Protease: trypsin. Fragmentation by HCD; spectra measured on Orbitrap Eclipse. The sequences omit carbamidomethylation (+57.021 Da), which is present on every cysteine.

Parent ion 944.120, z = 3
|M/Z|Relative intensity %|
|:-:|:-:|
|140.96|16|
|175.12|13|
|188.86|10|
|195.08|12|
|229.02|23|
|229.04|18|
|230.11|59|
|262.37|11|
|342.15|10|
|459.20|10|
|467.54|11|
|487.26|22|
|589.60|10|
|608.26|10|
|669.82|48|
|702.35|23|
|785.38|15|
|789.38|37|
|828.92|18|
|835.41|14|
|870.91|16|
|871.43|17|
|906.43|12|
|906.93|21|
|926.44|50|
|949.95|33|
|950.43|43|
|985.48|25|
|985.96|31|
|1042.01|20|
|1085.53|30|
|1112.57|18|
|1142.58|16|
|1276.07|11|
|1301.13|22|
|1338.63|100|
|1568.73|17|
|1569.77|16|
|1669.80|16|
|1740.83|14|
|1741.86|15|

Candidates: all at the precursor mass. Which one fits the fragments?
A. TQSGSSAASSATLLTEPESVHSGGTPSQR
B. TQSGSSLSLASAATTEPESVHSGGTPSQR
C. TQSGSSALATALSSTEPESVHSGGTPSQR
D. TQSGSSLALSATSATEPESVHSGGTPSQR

Option B. Match counts for b and y ions: 10 for A, 19 for B, 10 for C and 12 for D.

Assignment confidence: 99%
Peak assignments: 175.12 -> y1 | 230.11 -> b2 | 487.26 -> y4 | 669.82 -> y13++ | 702.35 -> y7 | 789.38 -> y8 | 835.41 -> y16++ | 870.91 -> y17++ | 906.43 -> y18++ | 906.93 -> y18++ isotope | 926.44 -> y9 | 949.95 -> y19++ | 985.48 -> y20++ | 1042.01 -> y21++ | 1085.53 -> y22++ | 1301.13 -> y27++ | 1338.63 -> y13 | 1568.73 -> y15 | 1669.80 -> y16 | 1740.83 -> y17